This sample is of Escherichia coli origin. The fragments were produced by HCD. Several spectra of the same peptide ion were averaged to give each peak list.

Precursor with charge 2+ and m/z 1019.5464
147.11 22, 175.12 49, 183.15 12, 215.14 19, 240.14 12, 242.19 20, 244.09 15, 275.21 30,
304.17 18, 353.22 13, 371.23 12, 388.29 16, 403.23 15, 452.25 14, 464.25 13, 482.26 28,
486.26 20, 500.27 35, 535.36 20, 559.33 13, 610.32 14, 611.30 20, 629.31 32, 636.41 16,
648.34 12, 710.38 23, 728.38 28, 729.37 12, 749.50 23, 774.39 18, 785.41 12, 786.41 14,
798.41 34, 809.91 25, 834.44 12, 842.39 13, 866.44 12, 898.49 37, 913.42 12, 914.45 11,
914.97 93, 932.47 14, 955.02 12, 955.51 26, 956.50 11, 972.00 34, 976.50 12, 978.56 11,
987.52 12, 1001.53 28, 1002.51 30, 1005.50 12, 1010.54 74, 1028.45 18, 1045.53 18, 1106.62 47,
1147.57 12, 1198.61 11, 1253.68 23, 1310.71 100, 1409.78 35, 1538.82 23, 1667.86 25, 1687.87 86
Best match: ELKEEVGFGANDLTFLKK, probability 0.99
Elemental formula: C93H148N22O29 | Explained intensity: 56% | Organism: Escherichia coli | Residues whose order the peaks leave open: G9-A10, N11-D12
Annotation:
ion	m/z
y1	147.11
a2	215.14
internal LK	242.19
y2	275.21
internal VGF	304.17
b3-H2O	353.22
b3	371.23
y3	388.29
b4-H2O	482.26
internal KEEV	486.26
b4	500.27
y4	535.36
b5-H2O	611.30
b5	629.31
y5	636.41
b6-H2O	710.38
b6	728.38
b6 iso1	729.37
y6	749.50
b7	785.41
y15++	834.44
y16++	898.49
b8-H2O	914.45
b8	932.47
y17++	955.02
y17++ iso1	955.51
y8	978.56
precursor-H2O++	1010.54
y10	1106.62
y11	1253.68
y12	1310.71
y13	1409.78
y14	1538.82
y15	1667.86